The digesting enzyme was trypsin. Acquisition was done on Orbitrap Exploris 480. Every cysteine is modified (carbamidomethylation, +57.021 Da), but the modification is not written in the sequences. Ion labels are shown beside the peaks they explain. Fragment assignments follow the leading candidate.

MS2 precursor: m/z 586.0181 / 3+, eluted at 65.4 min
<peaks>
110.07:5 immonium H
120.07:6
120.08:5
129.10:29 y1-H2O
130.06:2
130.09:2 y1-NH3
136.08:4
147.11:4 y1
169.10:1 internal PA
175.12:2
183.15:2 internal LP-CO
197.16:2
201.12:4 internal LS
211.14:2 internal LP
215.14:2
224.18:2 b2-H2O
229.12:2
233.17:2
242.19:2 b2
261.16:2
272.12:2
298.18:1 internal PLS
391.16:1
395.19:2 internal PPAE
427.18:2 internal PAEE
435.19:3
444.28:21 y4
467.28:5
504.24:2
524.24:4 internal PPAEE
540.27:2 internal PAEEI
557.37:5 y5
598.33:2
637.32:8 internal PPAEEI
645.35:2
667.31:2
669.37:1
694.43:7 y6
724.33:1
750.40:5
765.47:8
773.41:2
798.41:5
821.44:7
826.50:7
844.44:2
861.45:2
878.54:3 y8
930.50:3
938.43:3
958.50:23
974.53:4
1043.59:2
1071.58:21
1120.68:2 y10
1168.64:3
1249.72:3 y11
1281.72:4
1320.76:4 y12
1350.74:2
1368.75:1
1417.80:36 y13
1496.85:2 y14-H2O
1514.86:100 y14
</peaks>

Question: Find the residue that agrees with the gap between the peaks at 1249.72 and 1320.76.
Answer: A residue mass of 71.04, that of alanine (A), matches the observed gap of 71.04.

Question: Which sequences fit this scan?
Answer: {"KLPPAEEIIAHLPLSK": 0.99}

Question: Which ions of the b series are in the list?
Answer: b2.

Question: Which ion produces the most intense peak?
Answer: For m/z 1514.86, the assignment is y14: the last 14 residues (PPAEEIIAHLPLSK), charge 1+.

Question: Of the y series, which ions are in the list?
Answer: y1, y4, y5, y6, y8, y10, y11, y12, y13 and y14.